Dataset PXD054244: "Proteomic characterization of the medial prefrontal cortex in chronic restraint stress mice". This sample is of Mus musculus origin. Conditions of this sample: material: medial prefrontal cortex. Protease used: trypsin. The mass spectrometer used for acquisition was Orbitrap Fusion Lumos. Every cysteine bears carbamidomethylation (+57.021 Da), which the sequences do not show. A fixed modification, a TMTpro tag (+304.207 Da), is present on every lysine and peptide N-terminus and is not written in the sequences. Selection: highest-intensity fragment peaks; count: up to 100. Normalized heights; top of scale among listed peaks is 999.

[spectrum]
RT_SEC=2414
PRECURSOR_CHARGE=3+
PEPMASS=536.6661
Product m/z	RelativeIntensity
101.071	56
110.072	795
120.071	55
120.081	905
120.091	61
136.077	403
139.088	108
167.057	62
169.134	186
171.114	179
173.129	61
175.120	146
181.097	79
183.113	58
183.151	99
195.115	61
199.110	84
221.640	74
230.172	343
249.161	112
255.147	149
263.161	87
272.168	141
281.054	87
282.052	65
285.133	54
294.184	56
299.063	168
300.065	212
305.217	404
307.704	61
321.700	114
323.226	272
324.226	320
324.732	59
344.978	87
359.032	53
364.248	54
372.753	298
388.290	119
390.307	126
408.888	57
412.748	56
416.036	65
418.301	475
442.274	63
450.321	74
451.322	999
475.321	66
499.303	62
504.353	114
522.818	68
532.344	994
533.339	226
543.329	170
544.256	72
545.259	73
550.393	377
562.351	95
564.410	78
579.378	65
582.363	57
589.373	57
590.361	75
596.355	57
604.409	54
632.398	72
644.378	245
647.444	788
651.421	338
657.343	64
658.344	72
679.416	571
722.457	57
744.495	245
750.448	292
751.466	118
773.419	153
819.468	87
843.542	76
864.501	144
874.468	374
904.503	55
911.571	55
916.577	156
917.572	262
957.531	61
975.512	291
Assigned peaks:
immonium F	120.081
int PP	195.115
int PPV	294.184
tag ion	305.217
y3^2	324.226
y4^2	372.753
a1	390.307
b1	418.301
y1	451.322
a2	504.353
b2	532.344
y2	550.393
y3	647.444
a3	651.421
b3	679.416
a4	722.457
y4	744.495
b4	750.448
b5	864.501
Best hit: LNFANPPVK
Certainty: 99%
Formula: C63[13C]14H124N14[15N]4O18
Intensity explained: 47%
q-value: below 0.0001
Organism: Mus musculus
Neutral mass: 1606.976 Da
Order not fixed by the main ion series: none